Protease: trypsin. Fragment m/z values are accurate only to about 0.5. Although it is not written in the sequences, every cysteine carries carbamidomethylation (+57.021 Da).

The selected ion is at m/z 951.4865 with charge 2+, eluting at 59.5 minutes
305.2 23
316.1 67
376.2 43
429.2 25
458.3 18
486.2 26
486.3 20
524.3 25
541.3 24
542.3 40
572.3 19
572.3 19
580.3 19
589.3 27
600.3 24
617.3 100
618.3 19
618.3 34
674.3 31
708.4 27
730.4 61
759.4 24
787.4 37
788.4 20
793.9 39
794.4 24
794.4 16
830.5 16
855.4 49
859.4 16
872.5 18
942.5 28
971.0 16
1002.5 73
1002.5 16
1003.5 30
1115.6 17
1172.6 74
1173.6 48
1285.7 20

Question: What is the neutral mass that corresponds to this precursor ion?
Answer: (m/z − 1.00728) × 2 = 1900.958 Da.

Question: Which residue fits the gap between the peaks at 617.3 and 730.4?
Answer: Spacing 113.1 -> leucine or isoleucine (L/I), residue mass 113.1.

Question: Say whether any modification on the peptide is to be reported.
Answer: Yes. Mods: oxidation on M11.

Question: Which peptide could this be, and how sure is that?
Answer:
* LAMLGMLGLFM[Oxidation]QGFATGK, probability 0.99

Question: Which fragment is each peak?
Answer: y3 (305.2), y4 (376.2), y6 (580.3), y7 (708.4), y8 (855.4), y9 (1002.5), y10 (1115.6), y11 (1172.6), y12 (1285.7), y15²⁺ (793.9), y16²⁺ (859.4), b3 (316.1), b4 (429.2), b5 (486.2), b6 (617.3), b7 (730.4), b8 (787.4), a5 (458.3), a6 (589.3), a8 (759.4), a9 (872.5), precursor-H2O²⁺ (942.5), b6 iso1 (618.3), b8 iso1 (788.4), y11 iso1 (1173.6)

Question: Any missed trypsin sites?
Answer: The peptide contains none.

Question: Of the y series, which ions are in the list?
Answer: y3, y4, y6, y7, y8, y9, y10, y11, y12, y15 and y16.

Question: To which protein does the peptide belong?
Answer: Chloroplast light-harvesting complex II protein Lhcbm3 (A4QPH9), residues 42 to 59.